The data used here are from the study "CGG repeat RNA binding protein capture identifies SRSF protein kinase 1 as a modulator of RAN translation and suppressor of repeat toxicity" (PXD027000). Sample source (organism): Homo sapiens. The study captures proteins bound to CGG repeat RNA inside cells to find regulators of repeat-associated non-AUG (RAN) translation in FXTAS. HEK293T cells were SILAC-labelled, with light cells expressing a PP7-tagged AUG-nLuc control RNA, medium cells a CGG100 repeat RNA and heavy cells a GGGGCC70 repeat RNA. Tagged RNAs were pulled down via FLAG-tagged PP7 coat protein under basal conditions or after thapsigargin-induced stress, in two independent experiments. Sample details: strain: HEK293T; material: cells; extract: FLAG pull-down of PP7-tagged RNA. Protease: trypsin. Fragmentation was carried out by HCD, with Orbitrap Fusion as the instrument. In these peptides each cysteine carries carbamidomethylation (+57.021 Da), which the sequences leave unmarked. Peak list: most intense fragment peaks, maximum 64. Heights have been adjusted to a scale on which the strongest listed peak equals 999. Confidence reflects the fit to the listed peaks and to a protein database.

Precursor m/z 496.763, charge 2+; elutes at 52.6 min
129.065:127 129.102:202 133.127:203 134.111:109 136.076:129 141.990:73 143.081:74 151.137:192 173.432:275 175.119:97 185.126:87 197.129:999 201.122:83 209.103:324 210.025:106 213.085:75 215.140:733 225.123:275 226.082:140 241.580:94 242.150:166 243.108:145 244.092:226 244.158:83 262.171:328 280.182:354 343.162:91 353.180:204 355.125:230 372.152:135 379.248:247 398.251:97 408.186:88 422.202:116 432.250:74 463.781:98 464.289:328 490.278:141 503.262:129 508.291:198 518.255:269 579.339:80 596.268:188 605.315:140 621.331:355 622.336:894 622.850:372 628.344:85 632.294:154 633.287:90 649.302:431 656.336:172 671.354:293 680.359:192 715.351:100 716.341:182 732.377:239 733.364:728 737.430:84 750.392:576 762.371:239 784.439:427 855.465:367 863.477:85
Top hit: ELQNEVEK(+4) (0.99)
Bonds covered: 7 of 7 | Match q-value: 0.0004
Fragment matches: 133.13: y1-H2O | 134.11: y1-NH3 | 151.14: y1 | 215.14: a2 | 225.12: b2-H2O | 262.17: y2-H2O | 280.18: y2 | 343.16: int(NEV) | 353.18: b3-H2O | 372.15: int(QNE) | 379.25: y3 | 432.25: y7++ | 490.28: y4-H2O | 508.29: y4 | 596.27: b5-H2O | 605.32: y5-NH3 | 622.34: y5 | 732.38: y6-H2O | 733.36: y6-NH3 | 750.39: y6 | 863.48: y7